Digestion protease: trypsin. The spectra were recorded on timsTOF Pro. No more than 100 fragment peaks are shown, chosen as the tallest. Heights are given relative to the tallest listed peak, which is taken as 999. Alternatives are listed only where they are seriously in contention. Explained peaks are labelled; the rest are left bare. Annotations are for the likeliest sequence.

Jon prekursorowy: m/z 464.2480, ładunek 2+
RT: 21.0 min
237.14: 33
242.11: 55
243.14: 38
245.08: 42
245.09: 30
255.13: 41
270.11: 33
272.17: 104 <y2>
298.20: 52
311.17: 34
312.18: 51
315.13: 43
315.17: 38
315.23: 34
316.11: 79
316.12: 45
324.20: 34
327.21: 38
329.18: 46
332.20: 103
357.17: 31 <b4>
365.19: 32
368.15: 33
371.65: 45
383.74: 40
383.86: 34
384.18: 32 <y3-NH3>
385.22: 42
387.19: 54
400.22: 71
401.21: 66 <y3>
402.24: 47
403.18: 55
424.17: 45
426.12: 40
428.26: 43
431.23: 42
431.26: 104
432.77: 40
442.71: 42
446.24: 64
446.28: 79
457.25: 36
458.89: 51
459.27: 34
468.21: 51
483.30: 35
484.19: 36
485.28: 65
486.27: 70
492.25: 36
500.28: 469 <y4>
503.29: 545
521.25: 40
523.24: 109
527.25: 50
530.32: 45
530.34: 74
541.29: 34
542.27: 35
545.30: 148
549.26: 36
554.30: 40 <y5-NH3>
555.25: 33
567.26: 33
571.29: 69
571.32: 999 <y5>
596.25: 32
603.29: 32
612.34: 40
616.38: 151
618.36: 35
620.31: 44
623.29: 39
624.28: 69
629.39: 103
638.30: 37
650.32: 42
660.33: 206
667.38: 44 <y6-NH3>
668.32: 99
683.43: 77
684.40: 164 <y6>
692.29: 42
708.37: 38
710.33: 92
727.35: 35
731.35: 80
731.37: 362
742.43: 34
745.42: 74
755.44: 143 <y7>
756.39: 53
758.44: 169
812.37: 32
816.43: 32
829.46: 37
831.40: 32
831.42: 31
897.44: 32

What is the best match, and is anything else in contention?
1. GDALAVEPR: high

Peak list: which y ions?
y2, y3, y4, y5, y6 and y7.

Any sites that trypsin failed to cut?
No.

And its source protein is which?
Bifunctional uridylyltransferase/uridylyl-removing enzyme (glnD, B8GWX0), residues 811 to 819.

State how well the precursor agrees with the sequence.
The theoretical value, m/z 464.2483, yields a relative error of -0.8 ppm.